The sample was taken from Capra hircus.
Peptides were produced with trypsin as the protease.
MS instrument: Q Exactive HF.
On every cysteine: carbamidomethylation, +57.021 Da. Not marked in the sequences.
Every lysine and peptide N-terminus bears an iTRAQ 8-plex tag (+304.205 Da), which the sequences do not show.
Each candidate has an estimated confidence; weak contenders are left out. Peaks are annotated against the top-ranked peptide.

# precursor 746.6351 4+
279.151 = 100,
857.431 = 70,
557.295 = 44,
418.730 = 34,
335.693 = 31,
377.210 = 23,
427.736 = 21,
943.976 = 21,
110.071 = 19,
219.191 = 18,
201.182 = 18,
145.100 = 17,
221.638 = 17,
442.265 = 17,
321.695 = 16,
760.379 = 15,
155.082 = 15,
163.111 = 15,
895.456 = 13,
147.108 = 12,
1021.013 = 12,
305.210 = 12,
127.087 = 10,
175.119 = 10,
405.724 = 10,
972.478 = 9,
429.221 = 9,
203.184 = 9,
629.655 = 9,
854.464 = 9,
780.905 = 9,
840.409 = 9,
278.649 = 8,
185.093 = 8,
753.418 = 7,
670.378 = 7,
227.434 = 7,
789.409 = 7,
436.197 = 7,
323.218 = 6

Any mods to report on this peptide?
No, there is none to report.

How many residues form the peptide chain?
Length: 21 residues.

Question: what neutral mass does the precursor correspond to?
2982.511 Da [(m/z − 1.00728) × 4].

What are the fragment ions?
175.119 (y1); 436.197 (y3); 760.379 (y6); 857.431 (y7); 429.221 (y7++); 789.409 (y10++); 895.456 (y12++); 943.976 (y13++); 629.655 (y13+++); 972.478 (y14++); 1021.013 (y15++); 442.265 (b1); 221.638 (b1++); 557.295 (b2); 279.151 (b2++); 670.378 (b3); 335.693 (b3++); 840.409 (y7-NH3); 780.905 (y10-NH3++); 753.418 (b4-H2O); 377.210 (b4-H2O++); 854.464 (b5-H2O); 427.736 (b5-H2O++); 127.087 (PG-CO internal); 155.082 (PG internal); 110.071 (imm(H)); 305.210 (cleaved tag)

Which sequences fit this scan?
#1 HDITTAPGPPDQCKPPQVTCR | 99%

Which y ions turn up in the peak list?
y1, y3, y6, y7, y10, y12, y13, y14 and y15.